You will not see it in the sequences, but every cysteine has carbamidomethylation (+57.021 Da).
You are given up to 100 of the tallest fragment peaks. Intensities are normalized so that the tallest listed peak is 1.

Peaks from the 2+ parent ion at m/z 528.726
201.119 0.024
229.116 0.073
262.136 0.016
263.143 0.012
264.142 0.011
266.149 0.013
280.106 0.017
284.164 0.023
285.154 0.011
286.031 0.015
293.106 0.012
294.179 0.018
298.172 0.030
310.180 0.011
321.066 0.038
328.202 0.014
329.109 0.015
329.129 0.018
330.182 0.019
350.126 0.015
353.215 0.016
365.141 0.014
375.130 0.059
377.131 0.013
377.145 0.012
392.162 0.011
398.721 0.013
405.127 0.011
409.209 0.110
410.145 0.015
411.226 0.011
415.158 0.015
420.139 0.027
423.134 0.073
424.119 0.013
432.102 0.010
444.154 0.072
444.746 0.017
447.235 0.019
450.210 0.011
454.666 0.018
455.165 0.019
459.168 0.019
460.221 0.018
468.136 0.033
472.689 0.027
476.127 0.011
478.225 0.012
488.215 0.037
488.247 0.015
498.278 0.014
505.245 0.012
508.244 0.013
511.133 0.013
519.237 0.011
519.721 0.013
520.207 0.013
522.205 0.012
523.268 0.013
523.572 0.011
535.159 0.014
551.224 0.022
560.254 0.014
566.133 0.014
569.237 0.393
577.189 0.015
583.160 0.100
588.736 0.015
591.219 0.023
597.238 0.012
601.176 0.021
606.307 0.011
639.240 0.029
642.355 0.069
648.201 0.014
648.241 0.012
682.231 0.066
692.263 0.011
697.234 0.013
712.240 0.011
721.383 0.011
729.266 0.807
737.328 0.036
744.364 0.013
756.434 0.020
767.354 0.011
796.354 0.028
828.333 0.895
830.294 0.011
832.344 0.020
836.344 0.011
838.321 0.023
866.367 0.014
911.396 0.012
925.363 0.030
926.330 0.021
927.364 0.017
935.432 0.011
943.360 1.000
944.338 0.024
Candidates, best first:
1) IDVCCFDK (prob. 99%)
Modified residues: only the fixed ones
Chemical formula: C44H69N11O15S2
Calculated mass: 1055.4416 Da
Matched intensity: 74%
Cleavages seen: 6 of 7
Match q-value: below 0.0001
Protein match: Endoplasmic reticulum transmembrane helix translocase (SPF1, P39986)
Order not shown by the fragments: D7-K8
Interpreted peaks:
262.14 → y2 +DK
409.21 → y3 +F
569.24 → y4 +C
729.27 → y5 +C
365.14 → y5++
828.33 → y6 +V
943.36 → y7 +D
229.12 → b2 +ID
488.22 → b4 +VC
648.24 → b5 +C
551.22 → y4-H2O
712.24 → y5-NH3
925.36 → y7-H2O
926.33 → y7-NH3
310.18 → b3-H2O
460.22 → a4
519.72 → parent-H2O++
520.21 → parent-NH3++
321.07 → int CC
375.13 → int DVC
420.14 → int VCC
423.13 → int CFD
468.14 → int CCF
535.16 → int DVCC
583.16 → int CCFD

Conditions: The biological source of the sample is Saccharomyces cerevisiae. Vacuoles were isolated from wild-type and vps35 deletion Saccharomyces cerevisiae grown to stationary phase and analysed by label-free proteomics. The aim was to identify retromer cargoes that accumulate in vacuoles when the retromer subunit Vps35 is missing. Experimental condition: strain: BY4741; material: isolated vacuoles; genotype: vps35 deletion; time: stationary phase. Protein digestion was performed with trypsin. Tandem mass spectra were obtained on timsTOF Pro.